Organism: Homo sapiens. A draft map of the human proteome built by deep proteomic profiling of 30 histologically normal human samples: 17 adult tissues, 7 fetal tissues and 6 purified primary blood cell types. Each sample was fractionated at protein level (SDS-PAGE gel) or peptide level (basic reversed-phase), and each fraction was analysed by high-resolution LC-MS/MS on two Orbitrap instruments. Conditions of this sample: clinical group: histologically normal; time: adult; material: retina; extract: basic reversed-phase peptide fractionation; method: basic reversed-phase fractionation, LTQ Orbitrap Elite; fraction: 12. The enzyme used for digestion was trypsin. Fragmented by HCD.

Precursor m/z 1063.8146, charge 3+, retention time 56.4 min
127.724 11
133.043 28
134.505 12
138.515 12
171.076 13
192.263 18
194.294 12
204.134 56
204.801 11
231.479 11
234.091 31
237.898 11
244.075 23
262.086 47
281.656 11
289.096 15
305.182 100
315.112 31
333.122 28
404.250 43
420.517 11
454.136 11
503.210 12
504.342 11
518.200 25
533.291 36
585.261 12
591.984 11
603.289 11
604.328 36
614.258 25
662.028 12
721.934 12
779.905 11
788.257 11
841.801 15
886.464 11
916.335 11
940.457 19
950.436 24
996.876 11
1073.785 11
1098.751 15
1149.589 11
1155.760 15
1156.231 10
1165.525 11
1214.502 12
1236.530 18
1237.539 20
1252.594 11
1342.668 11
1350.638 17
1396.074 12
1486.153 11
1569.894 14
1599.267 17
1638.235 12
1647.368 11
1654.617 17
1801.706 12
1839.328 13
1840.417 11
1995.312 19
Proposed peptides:
1. C(+57.02)TAGQILSHPWVSDDASQENNM(+15.99)QAEVTGK 90%
PTMs: carbamidomethylation on C1 and oxidation on M22
Elemental formula: C131H205N39O50S2
Explained intensity: 51%
From protein: Serine/threonine-protein kinase DCLK2 (DCLK2, Q8N568)
Position in protein: 640-668
Measured neutral mass: 3188.422 Da
Residues the ladder does not order: C1-T2, G4-Q5, I6-V12, S13-Q18, E19-Q23, G28-K29
Annotated peaks:
204.134,y2
305.182,y3
404.250,y4
533.291,y5
604.328,y6
1236.530,y11
262.086,b2
333.122,b3
518.200,b5
1350.638,b12
244.075,b2-H2O
315.112,b3-H2O
614.258,b6-NH3
950.436,b9-H2O
133.043,a1
234.091,a2
585.261,internal-PWVSD
1237.539,y11 iso1